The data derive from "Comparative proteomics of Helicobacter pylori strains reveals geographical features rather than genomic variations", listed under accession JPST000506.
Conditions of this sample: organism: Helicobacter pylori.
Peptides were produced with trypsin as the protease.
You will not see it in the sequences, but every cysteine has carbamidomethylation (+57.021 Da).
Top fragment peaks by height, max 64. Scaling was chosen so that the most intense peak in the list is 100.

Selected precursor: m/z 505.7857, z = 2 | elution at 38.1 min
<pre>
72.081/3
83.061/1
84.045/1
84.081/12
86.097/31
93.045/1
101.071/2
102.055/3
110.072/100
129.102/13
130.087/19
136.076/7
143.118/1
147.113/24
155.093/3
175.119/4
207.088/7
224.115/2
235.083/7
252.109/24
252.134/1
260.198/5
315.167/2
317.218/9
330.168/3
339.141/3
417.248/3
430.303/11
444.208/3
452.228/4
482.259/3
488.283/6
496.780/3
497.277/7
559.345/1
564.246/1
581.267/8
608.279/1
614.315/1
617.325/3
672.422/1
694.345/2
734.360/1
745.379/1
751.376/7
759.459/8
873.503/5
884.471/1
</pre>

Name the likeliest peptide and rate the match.
HNSLELGIK - 99%

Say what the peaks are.
imm(E-H2O)	84.045
imm(K-NH3)	84.081
imm(L/I)	86.097
imm(E)	102.055
imm(H)	110.072
y1-H2O	129.102
y1-NH3	130.087
y1	147.113
a2	224.115
b2-NH3	235.083
b2	252.109
y2	260.198
internal-NSL	315.167
y3	317.218
internal-SLE	330.168
b3	339.141
y4	430.303
internal-NSLE	444.208
b4	452.228
precursor-H2O 2+	496.780
precursor-NH3 2+	497.277
y5	559.345
b5-NH3	564.246
b5	581.267
y6	672.422
b6	694.345
b7	751.376
y7	759.459
y8	873.503